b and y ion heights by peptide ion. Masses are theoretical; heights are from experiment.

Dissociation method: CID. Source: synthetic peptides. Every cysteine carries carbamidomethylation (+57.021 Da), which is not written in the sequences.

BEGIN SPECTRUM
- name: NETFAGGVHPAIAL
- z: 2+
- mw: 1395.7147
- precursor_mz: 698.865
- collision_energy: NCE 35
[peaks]
203.139 (I=4.2) <y2>
244.093 (I=14.1) <b2>
316.223 (I=2.8) <y3>
345.140 (I=8.5) <b3>
360.724 (I=12.7) <y7^2>
387.260 (I=4.2) <y4>
453.264 (I=4.2) <y10^2>
457.212 (I=4.2) <b9^2>
484.313 (I=28.2) <y5>
492.209 (I=5.6) <b4>
505.738 (I=2.8) <b10^2>
526.798 (I=8.5) <y11^2>
541.257 (I=11.3) <b11^2>
563.246 (I=19.7) <b5>
577.322 (I=16.9) <y12^2>
597.799 (I=78.9) <b12^2>
620.267 (I=8.5) <b6>
621.372 (I=33.8) <y6>
633.317 (I=100.0) <b13^2>
641.843 (I=16.9) <y13^2>
677.289 (I=23.9) <b7>
720.440 (I=5.6) <y7>
776.357 (I=19.7) <b8>
777.462 (I=25.3) <y8>
834.483 (I=59.1) <y9>
905.520 (I=54.9) <y10>
913.416 (I=22.5) <b9>
1010.469 (I=1.4) <b10>
1052.589 (I=39.4) <y11>
1081.506 (I=7.0) <b11>
1153.636 (I=39.4) <y12>
1194.590 (I=36.6) <b12>
1265.627 (I=4.2) <b13>
END SPECTRUM

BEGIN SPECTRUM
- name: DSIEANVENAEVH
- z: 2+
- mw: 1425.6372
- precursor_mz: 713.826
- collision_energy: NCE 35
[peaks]
255.145 (I=5.0) <y2>
316.150 (I=3.0) <b3>
384.188 (I=13.0) <y3>
399.193 (I=5.0) <y7^2>
445.193 (I=5.0) <b4>
455.225 (I=11.0) <y4>
456.215 (I=4.0) <y8^2>
491.733 (I=4.0) <y9^2>
516.230 (I=13.0) <b5>
556.254 (I=4.0) <y10^2>
569.268 (I=32.0) <y5>
612.796 (I=20.0) <y11^2>
630.273 (I=13.0) <b6>
656.312 (I=3.0) <y12^2>
698.310 (I=100.0) <y6>
729.341 (I=18.0) <b7>
797.379 (I=34.0) <y7>
858.384 (I=12.0) <b8>
911.422 (I=47.0) <y8>
972.427 (I=6.0) <b9>
982.459 (I=38.0) <y9>
1043.464 (I=9.0) <b10>
1111.501 (I=4.0) <y10>
1172.507 (I=4.0) <b11>
1271.575 (I=7.0) <b12>
END SPECTRUM

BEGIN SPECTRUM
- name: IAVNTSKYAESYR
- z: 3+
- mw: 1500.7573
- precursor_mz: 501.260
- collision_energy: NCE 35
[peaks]
175.119 (I=1.0) <y1>
185.128 (I=13.0) <b2>
284.197 (I=4.0) <b3>
313.151 (I=2.0) <y5^2>
338.182 (I=2.0) <y2>
357.711 (I=1.0) <b7^2>
394.682 (I=4.0) <y6^2>
425.214 (I=14.0) <y3>
439.243 (I=3.0) <b8^2>
458.730 (I=1.0) <y7^2>
474.761 (I=6.0) <b9^2>
539.282 (I=3.0) <b10^2>
554.257 (I=19.0) <y4>
586.320 (I=2.0) <b6>
609.791 (I=30.0) <y10^2>
625.294 (I=12.0) <y5>
659.325 (I=100.0) <y11^2>
694.844 (I=27.0) <y12^2>
714.414 (I=2.0) <b7>
788.357 (I=4.0) <y6>
877.478 (I=2.0) <b8>
END SPECTRUM

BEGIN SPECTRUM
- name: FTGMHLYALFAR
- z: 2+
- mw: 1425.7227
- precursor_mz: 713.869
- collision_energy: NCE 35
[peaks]
246.156 (I=3.0) <y2>
249.123 (I=1.0) <b2>
306.145 (I=5.0) <b3>
393.224 (I=13.0) <y3>
427.250 (I=2.0) <y7^2>
437.185 (I=3.0) <b4>
495.780 (I=45.0) <y8^2>
506.309 (I=15.0) <y4>
517.760 (I=1.0) <b9^2>
561.300 (I=8.0) <y9^2>
574.244 (I=24.0) <b5>
577.346 (I=32.0) <y5>
589.811 (I=49.0) <y10^2>
626.813 (I=1.0) <b11^2>
640.334 (I=36.0) <y11^2>
687.328 (I=48.0) <b6>
740.409 (I=100.0) <y6>
850.392 (I=14.0) <b7>
853.493 (I=75.0) <y7>
921.429 (I=9.0) <b8>
990.552 (I=58.0) <y8>
1034.513 (I=12.0) <b9>
1121.592 (I=4.0) <y9>
1178.614 (I=13.0) <y10>
1181.581 (I=7.0) <b10>
1252.618 (I=6.0) <b11>
1279.662 (I=2.0) <y11>
END SPECTRUM

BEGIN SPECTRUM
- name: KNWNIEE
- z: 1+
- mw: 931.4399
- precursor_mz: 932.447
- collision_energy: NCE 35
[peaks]
390.187 (I=3.0) <y3>
429.224 (I=7.0) <b3>
504.230 (I=4.0) <y4>
543.267 (I=14.0) <b4>
656.352 (I=86.0) <b5>
690.309 (I=15.0) <y5>
785.394 (I=100.0) <b6>
804.352 (I=11.0) <y6>
END SPECTRUM

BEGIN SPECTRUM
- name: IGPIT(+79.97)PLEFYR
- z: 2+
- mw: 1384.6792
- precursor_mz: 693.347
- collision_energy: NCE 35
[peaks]
268.166 (I=3.0) <b3>
338.182 (I=3.0) <y2>
381.250 (I=3.0) <b4>
485.251 (I=11.0) <y3>
559.768 (I=41.0) <y8^2>
562.264 (I=1.0) <b5>
608.294 (I=100.0) <y9^2>
614.293 (I=7.0) <y4>
636.805 (I=31.0) <y10^2>
727.377 (I=2.0) <y5>
824.430 (I=55.0) <y6>
901.443 (I=1.0) <b8>
1005.444 (I=11.0) <y7>
1048.511 (I=1.0) <b9>
1118.528 (I=2.0) <y8>
1211.575 (I=1.0) <b10>
END SPECTRUM